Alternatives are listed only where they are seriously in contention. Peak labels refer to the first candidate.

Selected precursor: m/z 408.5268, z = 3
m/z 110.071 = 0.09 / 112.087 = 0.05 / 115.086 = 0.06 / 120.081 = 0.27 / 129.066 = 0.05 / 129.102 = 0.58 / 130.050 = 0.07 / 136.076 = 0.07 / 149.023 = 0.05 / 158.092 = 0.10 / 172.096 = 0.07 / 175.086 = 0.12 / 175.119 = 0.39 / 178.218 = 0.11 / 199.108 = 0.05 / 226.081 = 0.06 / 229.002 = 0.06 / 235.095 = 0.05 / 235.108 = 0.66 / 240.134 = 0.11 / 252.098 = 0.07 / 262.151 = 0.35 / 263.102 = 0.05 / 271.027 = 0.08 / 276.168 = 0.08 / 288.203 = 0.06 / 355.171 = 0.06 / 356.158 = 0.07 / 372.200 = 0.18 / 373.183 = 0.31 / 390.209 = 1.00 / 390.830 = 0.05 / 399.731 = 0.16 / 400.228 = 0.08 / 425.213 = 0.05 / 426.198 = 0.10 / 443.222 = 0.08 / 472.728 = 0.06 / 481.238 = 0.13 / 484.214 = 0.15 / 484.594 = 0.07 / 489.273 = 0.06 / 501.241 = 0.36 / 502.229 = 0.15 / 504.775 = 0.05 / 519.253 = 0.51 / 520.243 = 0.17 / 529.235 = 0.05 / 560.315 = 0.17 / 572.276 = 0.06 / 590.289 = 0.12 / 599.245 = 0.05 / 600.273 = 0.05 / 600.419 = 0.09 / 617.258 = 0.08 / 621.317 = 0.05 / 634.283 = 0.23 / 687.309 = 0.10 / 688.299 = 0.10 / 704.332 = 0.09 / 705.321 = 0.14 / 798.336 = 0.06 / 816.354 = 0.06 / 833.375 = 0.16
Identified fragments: imm. R-NH3 = 112.087, imm. F = 120.081, y1-NH3 = 158.092, y1 = 175.119, a2 = 235.108, y2 = 262.151, b2 = 263.102, y3-H2O = 372.200, b3-H2O = 373.183, y3 = 390.209, int(KENA) = 443.222, y8-NH3 2+ = 472.728, y8 2+ = 481.238, y4-H2O = 501.241, b4-H2O = 502.229, y4 = 519.253, b4 = 520.243, y5-H2O = 572.276, y5 = 590.289, b5-NH3 = 617.258, b5 = 634.283, b6-H2O = 687.309, b6-NH3 = 688.299, y6 = 704.332, b6 = 705.321, b7-H2O = 816.354, y7 = 833.375
Best candidate: DFKENAEQSR
Match probability: 0.99
Modified residues: none | Elemental formula: C50H78N16O20 | Monoisotopic mass: 1222.5578 Da | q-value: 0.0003 | Protein: Antithrombin-III (SERPINC1, P01008) | Precursor neutral mass: 1222.559 Da | Stretches of unproven order: D1-F2

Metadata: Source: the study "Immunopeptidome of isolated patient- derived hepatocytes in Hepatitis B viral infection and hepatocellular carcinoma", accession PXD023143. Species of origin: Homo sapiens. Sample conditions: extract: HLA-I bound peptides (immunoprecipitation). The samples were not digested with a protease. Instrument and fragmentation method: Orbitrap Fusion Lumos, HCD.